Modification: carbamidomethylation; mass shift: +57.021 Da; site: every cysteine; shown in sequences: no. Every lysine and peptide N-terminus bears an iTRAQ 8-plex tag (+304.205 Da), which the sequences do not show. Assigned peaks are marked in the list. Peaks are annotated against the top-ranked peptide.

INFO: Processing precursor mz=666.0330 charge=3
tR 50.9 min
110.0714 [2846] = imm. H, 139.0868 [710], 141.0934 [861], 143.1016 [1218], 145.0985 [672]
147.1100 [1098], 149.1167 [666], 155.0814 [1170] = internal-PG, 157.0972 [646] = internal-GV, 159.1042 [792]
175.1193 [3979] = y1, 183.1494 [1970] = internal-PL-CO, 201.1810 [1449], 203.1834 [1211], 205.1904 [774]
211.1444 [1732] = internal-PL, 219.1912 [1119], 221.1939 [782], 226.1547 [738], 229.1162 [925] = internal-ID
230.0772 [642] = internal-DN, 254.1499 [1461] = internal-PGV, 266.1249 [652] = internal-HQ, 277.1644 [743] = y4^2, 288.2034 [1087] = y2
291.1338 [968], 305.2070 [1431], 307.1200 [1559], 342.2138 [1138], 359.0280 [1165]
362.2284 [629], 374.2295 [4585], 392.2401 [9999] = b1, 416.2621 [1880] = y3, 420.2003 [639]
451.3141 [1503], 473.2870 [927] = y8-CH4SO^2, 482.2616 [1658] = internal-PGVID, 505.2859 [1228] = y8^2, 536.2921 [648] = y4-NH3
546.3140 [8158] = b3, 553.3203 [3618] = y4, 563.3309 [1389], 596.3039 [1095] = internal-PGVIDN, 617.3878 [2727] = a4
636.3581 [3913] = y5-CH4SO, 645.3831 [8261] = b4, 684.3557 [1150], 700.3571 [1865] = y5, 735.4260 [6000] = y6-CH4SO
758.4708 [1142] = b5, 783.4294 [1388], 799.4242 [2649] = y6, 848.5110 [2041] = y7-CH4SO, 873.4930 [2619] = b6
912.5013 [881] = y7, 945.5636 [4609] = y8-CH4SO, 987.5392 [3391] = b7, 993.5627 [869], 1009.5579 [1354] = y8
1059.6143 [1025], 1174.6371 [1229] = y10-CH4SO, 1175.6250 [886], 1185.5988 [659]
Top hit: SPGVIDNPLVM(ox)HQLR
Probability correct: 99%
Calculated mass: 1995.0878 Da
Explained intensity: 73%
Bonds covered: 13 of 14
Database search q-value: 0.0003
Precursor neutral mass: 1995.077 Da

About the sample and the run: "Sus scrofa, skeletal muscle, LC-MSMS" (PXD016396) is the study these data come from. Source organism: Sus scrofa domesticus. Sample conditions: run type: fraction series; strain: Duroc x Landrace x Large White crossbred; material: longissimus dorsi skeletal muscle; multiplexed diets: control (1.31% lysine), lysine deficiency (0.83% lysine), lysine rescue, pooled reference; fraction: 8. Enzyme used for proteolysis: trypsin. Note that the data were acquired on Orbitrap Fusion with HCD fragmentation.